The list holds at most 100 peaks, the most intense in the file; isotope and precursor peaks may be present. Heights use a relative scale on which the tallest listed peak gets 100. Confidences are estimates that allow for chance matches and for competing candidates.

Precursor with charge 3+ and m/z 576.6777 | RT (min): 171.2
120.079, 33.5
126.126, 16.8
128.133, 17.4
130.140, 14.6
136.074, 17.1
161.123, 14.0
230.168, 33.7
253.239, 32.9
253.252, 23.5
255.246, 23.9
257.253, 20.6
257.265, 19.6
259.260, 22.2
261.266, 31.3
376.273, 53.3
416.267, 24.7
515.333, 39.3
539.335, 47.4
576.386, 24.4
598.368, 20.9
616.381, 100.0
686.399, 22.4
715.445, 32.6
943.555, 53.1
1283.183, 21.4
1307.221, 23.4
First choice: (tmt)-SVVTVIDVFYK(tmt), 0.99
Chemical formula: C77[13C]8H136N14[15N]2O21
Error: -9.4 ppm
Bonds covered: 8 of 10
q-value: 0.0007
From protein: Filaggrin-2 (FLG2, Q5D862)
Protein's organism: Homo sapiens
Observed mass: 1727.011 Da
Fragment assignments: 120.079 Imm-F | 126.126 reporter ion | 128.133 reporter ion | 130.140 reporter ion | 136.074 Imm-Y | 230.168 whole tag | 376.273 y(1) | 416.267 b(2) | 515.333 b(3) | 539.335 y(2) | 598.368 b(4)-H2O | 616.381 b(4) | 686.399 y(3) | 715.445 b(5) | 943.555 b(7)

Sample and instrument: organism=Mytilus galloprovincialis. Sample details: material: oocytes; multiplexed conditions: seawater control, DMSO 1.5 M, ethylene glycol 1.5 M, each cryoprotectant with flash freezing or monitored slow freezing; fraction: 7. The protease used was trypsin. Mass spectrometer used: LTQ Orbitrap Elite.